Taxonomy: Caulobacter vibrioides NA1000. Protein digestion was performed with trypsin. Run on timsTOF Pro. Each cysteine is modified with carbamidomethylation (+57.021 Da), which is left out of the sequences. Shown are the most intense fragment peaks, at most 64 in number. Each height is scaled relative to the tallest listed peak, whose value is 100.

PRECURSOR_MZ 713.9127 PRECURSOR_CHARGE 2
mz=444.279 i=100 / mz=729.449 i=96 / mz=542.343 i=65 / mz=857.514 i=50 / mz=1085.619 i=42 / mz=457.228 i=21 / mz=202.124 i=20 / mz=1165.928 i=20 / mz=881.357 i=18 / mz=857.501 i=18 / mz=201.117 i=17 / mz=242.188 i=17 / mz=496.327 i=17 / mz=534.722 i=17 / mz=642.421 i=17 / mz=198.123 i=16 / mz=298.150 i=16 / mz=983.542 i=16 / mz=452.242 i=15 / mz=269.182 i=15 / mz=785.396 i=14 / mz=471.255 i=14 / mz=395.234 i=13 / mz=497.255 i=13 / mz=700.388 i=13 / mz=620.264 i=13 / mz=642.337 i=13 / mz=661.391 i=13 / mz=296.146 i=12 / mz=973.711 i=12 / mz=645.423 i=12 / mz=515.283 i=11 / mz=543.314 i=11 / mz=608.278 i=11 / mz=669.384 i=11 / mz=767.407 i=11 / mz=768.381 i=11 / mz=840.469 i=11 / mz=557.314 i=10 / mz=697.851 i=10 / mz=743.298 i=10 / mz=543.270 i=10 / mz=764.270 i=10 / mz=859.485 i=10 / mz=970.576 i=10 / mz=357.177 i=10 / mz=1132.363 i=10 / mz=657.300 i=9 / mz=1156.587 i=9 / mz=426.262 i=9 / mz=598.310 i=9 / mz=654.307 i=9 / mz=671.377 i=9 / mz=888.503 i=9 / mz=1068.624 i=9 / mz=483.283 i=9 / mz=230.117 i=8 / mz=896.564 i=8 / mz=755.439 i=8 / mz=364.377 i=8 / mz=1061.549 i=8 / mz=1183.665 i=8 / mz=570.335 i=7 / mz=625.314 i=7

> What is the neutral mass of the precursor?
Taking the proton mass 1.00728 off the m/z and then multiplying by 2 gives 1425.811 Da.

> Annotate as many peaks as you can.
444.279,y4
642.421,y6
729.449,y7
857.514,y8
970.576,y9
1085.619,y10
543.314,y10^2
457.228,b4
785.396,b7
983.542,b9
242.188,y2-H2O
840.469,y8-NH3
767.407,b7-H2O
768.381,b7-NH3
357.177,internal DLQ

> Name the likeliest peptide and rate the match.
DLIDLQSVVPSLK [confident]

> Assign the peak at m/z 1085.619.
The ion observed at m/z 1085.619 is y10. It represents the last 10 residues (DLQSVVPSLK), charge 1+.